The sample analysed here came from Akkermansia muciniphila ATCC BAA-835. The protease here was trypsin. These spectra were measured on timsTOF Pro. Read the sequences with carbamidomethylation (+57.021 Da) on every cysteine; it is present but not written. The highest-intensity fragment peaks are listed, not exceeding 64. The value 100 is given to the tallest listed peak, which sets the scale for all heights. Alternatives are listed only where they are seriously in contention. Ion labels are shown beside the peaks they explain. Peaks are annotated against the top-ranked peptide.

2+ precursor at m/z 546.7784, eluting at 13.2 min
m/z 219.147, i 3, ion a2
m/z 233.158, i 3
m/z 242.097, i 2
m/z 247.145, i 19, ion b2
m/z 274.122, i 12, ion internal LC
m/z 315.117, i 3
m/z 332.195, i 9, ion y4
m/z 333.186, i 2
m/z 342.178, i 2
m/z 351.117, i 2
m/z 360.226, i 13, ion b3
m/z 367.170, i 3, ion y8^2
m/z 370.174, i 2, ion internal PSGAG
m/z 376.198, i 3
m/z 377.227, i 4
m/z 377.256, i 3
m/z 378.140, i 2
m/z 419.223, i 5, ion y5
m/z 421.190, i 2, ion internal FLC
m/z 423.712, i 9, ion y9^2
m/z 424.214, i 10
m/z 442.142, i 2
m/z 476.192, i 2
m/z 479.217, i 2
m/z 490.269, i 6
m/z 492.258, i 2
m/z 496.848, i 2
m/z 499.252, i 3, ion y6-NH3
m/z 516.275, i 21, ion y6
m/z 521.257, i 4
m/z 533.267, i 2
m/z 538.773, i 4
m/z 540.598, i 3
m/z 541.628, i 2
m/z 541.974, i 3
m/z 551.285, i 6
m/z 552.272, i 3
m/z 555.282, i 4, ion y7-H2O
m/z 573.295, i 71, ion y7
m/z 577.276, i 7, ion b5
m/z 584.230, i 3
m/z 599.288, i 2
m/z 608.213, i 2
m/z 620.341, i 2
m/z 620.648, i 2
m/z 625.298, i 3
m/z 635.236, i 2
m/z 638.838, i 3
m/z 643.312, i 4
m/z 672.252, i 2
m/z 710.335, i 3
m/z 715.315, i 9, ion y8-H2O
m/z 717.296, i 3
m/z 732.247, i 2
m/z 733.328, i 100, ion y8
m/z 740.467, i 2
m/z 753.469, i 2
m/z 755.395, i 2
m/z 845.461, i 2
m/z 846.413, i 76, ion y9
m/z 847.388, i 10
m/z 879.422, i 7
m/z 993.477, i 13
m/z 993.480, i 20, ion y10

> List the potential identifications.
- VFLCGPSGAGK, probability 99%

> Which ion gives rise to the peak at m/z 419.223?
The ion y5 accounts for m/z 419.223: the last 5 residues (SGAGK), charge 1+.

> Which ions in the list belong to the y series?
y4, y5, y6, y7, y8, y9 and y10.

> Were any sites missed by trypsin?
No missed cleavages.